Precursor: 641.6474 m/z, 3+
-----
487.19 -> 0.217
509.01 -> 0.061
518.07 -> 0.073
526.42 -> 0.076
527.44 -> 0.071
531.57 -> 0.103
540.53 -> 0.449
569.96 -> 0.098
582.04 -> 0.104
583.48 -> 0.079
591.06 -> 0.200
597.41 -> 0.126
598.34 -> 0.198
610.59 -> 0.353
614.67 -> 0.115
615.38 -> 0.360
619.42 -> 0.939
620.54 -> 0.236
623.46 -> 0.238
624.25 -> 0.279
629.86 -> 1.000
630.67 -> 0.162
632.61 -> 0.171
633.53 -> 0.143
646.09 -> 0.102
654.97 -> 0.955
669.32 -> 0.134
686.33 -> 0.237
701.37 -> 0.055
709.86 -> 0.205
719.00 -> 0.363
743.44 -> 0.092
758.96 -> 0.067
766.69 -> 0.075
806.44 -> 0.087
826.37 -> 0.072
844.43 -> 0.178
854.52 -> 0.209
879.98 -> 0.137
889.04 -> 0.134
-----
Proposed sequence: GDNSLQAGTPQSFNVLM(ox)K
Chance of being right: 90%
Share of listed intensity explained: 58%; Cleavages seen: 8 of 17; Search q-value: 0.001; Measured neutral mass: 1921.920 Da; Stretches of unproven order: G1-L5, P10-Q11, S12-V15, L16-M17
Peak annotations:
- 487.19: b5
- 526.42: b11-H2O^2+
- 540.53: y9^2+
- 569.96: b12-H2O^2+
- 591.06: y10^2+
- 598.34: b6-NH3
- 615.38: b6
- 619.42: y11^2+
- 654.97: y12^2+
- 669.32: b7-NH3
- 686.33: b7
- 719.00: y13^2+
- 743.44: b8
- 758.96: b15^2+
- 806.44: b16-H2O^2+
- 826.37: b9-H2O
- 844.43: b9
- 854.52: y7
- 879.98: b17-H2O^2+
- 889.04: b17^2+

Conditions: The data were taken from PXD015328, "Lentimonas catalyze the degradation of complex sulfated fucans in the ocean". The sample: organism: Lentimonas sp; material: cells; extract: soluble proteins, in-gel tryptic digest. Digestion enzyme: trypsin. Spectra were acquired by CID fragmentation; the instrument was LTQ Orbitrap. Low-resolution MS/MS; allow 0.5 m/z on fragment masses.